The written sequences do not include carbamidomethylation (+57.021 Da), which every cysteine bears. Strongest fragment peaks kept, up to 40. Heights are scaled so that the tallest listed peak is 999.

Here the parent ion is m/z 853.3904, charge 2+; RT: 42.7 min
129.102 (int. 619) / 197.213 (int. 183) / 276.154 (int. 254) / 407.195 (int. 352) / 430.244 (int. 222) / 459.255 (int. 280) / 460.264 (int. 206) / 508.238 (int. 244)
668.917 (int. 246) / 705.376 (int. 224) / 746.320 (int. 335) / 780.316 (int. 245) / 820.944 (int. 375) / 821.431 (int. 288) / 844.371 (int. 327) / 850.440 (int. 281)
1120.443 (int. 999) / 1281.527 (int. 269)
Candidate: LTGWKHDDNMTMEK
Match confidence: probable, 90%
Modified residues: none
Molecular formula: C72H112N20O24S2
Precursor error: +3.7 ppm
Bonds covered: 5 of 13
Taxon: Bacillus atrophaeus
Precursor neutral mass: 1704.766 Da
Order taken from the database: L1-T2, G3-K5, H6-M10, E13-K14
Identified fragments:
129.102 (int. 619) <y1-H2O+> / 197.213 (int. 183) <?> / 276.154 (int. 254) <y2+> / 407.195 (int. 352) <y3+> / 430.244 (int. 222) <?> / 459.255 (int. 280) <?> / 460.264 (int. 206) <?> / 508.238 (int. 244) <y4+>
668.917 (int. 246) <?> / 705.376 (int. 224) <b6-H2O+> / 746.320 (int. 335) <y12++> / 780.316 (int. 245) <?> / 820.944 (int. 375) <?> / 821.431 (int. 288) <?> / 844.371 (int. 327) <?> / 850.440 (int. 281) <?>
1120.443 (int. 999) <y9+> / 1281.527 (int. 269) <?>

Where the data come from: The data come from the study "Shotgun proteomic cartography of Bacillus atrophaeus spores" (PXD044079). Sample source (organism): Bacillus atrophaeus ATCC 9372. Sample details: strain: ATCC 9372; material: spores; extract: SDS-PAGE single band, trypsin digest. The protease here was trypsin. Instrument used: Q Exactive HF.